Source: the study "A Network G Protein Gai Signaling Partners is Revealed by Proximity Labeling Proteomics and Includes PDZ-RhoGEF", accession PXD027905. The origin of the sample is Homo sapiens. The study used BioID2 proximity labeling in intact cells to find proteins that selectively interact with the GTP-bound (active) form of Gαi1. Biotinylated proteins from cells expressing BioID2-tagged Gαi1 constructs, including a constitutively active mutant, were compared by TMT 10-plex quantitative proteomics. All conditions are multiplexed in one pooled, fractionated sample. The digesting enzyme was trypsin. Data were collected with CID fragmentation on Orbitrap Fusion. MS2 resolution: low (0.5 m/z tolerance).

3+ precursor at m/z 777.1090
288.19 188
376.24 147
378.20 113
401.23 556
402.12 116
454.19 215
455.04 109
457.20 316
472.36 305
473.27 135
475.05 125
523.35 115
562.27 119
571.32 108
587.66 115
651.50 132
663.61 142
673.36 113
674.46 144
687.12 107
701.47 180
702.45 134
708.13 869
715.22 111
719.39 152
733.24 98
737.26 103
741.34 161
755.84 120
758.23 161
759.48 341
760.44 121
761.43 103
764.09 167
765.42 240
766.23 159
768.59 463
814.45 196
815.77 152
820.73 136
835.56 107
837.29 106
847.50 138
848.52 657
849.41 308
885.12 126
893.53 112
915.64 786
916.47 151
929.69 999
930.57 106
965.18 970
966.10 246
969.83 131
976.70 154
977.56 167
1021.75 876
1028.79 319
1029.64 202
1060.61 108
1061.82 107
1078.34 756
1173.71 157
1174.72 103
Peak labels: 288.19 y2, 401.23 y3, 402.12 y3 iso1, 457.20 b2, 472.36 y4, 571.32 y5, 651.50 b9++, 701.47 b4, 708.13 b10++, 741.34 y13++, 814.45 y7, 848.52 b5, 849.41 b5 iso1, 915.64 y8, 916.47 y8 iso1, 929.69 b14++, 965.18 b15++, 1021.75 b16++, 1028.79 y9, 1029.64 y9 iso1, 1060.61 b7, 1078.34 b17++, 1173.71 b8, 1174.72 b8 iso1
Suggested sequence: [TMT6plex]-NIPFFPDLQITDQVALLR (prob. 0.99)
Formula: C106[13C]4H174N25[15N]O29
Calculated monoisotopic mass: 2328.3045 Da
Error: +0.3 ppm
Cleavages seen: 13 of 17
Organism: Homo sapiens
Measured neutral mass: 2328.305 Da